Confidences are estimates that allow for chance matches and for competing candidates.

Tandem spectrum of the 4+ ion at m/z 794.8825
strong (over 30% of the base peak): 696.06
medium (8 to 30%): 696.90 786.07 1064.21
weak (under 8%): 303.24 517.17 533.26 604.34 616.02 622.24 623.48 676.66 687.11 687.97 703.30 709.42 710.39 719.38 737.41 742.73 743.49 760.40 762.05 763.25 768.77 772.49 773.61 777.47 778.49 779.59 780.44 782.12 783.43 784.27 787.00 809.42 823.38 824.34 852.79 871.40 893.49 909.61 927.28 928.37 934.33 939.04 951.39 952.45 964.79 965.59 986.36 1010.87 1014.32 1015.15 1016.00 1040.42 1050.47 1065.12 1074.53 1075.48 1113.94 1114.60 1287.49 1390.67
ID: KLTDIQVTEDSSNPREDVVVQNSDGSSEK
Confidence: high, 90%
Runners-up: none found
Mods: none
Molecular formula: C129H214N38O55
Calculated mass: 3175.5117 Da
Cleavages seen: 4 of 28
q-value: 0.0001
Matched peaks:
y7: 709.42
y8: 823.38
y8 iso1: 824.34
y9: 951.39
y9 iso1: 952.45
b19++: 1064.21

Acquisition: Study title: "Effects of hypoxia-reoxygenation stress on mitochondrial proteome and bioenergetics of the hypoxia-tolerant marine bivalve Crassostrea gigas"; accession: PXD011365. Sample organism: Magallana gigas. Recorded for this sample: material: gill mitochondria; extract: phosphoprotein-enriched mitochondrial proteins. Digestion: trypsin. Fragment masses are of low resolution, good to about 0.5 m/z.